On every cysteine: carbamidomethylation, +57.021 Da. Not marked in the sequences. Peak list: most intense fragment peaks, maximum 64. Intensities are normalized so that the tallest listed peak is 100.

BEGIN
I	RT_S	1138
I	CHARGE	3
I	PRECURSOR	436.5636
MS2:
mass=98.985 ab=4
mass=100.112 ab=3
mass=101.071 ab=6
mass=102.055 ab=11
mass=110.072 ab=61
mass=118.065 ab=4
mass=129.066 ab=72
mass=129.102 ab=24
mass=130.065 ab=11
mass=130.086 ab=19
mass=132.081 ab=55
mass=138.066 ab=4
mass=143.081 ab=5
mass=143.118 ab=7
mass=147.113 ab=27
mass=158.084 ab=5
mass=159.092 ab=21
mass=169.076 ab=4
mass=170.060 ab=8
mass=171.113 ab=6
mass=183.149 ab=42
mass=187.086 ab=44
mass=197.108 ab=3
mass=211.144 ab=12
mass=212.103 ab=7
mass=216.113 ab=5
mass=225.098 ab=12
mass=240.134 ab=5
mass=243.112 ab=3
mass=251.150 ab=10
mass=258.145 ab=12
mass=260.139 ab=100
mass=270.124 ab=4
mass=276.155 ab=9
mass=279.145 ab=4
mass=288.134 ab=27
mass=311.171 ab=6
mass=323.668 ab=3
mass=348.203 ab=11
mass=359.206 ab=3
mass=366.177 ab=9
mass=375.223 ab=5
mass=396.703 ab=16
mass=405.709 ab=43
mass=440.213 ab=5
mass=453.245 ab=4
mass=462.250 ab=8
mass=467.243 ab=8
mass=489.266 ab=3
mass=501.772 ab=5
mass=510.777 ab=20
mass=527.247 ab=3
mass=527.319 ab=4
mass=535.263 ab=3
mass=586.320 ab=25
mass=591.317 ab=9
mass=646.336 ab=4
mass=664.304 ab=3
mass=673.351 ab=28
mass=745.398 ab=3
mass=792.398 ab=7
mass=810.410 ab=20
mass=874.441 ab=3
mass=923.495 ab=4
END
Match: TWPLHSPNVEK (confident)
Modifications: none | Formula: C60H90N16O17 | Calculated monoisotopic mass: 1306.6670 Da | Precursor mass error: +1.5 ppm | Intensity explained: 66% | Backbone bonds with an ion: 9 of 10 | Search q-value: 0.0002 | Protein's organism: Roseburia intestinalis | Precursor neutral mass: 1306.669 Da
Annotated peaks:
E immonium 102.055
H immonium 110.072
y1-H2O 129.102
y1-NH3 130.086
y1 147.113
W immonium 159.092
int(PL-CO) 183.149
int(PL) 211.144
int(PN) 212.103
int(HS) 225.098
int(LH) 251.150
y2-H2O 258.145
a2 260.139
b2-H2O 270.124
y2 276.155
b2 288.134
int(PNV) 311.171
int(PLH) 348.203
y3 375.223
y7-H2O++ 396.703
y7++ 405.709
int(PNVE) 440.213
y8-H2O++ 453.245
y8++ 462.250
y4 489.266
y9-H2O++ 501.772
y9++ 510.777
y5 586.320
y6 673.351
y7-H2O 792.398
y7 810.410
y8 923.495

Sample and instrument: Species of origin: Roseburia intestinalis L1-82. The study asks how the gut Firmicute Roseburia intestinalis degrades dietary β-mannans. Cultures grown on YCFA with glucose or acetylated galactoglucomannan (AcGGM) as sole carbon source were compared by label-free proteomics of gel-fractionated proteins. The proteins were cleaved with trypsin. Instrument: Q Exactive; fragmentation: HCD.